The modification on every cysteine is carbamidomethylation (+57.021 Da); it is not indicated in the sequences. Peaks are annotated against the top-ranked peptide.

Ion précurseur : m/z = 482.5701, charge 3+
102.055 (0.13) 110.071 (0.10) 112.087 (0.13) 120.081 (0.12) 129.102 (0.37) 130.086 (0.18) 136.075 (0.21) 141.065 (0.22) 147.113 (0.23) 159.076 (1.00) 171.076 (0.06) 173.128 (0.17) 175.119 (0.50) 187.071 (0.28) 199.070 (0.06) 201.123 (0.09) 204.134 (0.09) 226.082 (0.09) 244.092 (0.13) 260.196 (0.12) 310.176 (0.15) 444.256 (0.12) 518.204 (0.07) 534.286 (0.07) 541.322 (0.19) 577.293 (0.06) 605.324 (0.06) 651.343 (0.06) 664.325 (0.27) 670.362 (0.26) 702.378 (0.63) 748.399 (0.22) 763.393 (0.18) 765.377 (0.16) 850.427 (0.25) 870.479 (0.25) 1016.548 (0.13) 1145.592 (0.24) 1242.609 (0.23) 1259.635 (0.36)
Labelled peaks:
175.119,y(1)
444.256,y(7)^2
1016.548,y(8)
1145.592,y(9)
1259.635,y(10)
187.071,b(2)
541.322,y(4)-17
670.362,y(5)-17
870.479,y(7)-17
1242.609,y(10)-17
159.076,a(2)
173.128,SL-28 internal
201.123,SL internal
226.082,NE-18 internal
244.092,NE internal
102.055,imm. E
112.087,imm. R-17
Putative IDs:
1. DANEESLENLRR - 90%
Molecular formula: C57H96N20O24
Theoretical neutral mass: 1444.6906 Da
Mass error: -1.5 ppm
Intensity explained: 52%
Taxon: Schistosoma mansoni
Stretches of unproven order: D1-A2, S6-R11
Probably mixed in: GAM(ox)QNIIPASTGAAK, 3+, precursor 482.58. Ions: y(1) 147.113, b(5) 518.204, y(6) 534.286, y(7) 605.324, y(8) 702.378

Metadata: The biological material was derived from Schistosoma mansoni. Sample details: material: esophageal fragment of adult worm; time: adult, 45 days after mouse infection. Digested with trypsin. Measurements were performed with Q Exactive HF as the instrument.